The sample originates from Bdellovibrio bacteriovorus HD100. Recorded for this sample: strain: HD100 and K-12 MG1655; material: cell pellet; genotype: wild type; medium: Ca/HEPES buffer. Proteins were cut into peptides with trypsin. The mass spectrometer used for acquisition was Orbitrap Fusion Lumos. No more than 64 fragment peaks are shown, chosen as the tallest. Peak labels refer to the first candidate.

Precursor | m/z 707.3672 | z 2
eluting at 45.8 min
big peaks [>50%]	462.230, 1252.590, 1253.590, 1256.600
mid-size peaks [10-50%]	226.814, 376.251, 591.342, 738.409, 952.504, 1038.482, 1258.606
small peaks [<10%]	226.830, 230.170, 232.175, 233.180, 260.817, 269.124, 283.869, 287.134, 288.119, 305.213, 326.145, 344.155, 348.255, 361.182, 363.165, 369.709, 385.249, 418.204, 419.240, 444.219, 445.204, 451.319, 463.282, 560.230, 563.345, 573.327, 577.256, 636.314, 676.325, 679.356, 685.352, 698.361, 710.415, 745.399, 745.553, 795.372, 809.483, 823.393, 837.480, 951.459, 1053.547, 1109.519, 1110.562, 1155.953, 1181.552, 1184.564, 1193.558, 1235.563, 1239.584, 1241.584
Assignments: 287.134 = y2-NH3; 288.119 = internal-TGE; 305.213 = tag ion; 344.155 = y3-NH3; 348.255 = a1; 361.182 = y3; 363.165 = internal-SQF; 376.251 = b1; 444.219 = y4-H2O; 445.204 = y4-NH3; 462.230 = y4; 463.282 = b2; 560.230 = y5-NH3; 563.345 = a3; 573.327 = b3-H2O; 577.256 = y5; 591.342 = b3; 676.325 = y6; 698.361 = precursor-H2O 2+; 710.415 = a4; 738.409 = b4; 809.483 = a5; 823.393 = y7; 837.480 = b5; 951.459 = y8; 952.504 = b6; 1038.482 = y9; 1053.547 = b7
Proposed peptide: (tmtpro)-ASQFVDTGER (prob. 0.99)
Elemental formula: C54[13C]7H97N15[15N]2O21; Calculated monoisotopic mass: 1412.7220 Da; Bond coverage: 7 of 9; Precursor neutral mass: 1412.720 Da; Residues the ladder does not order: G8-R10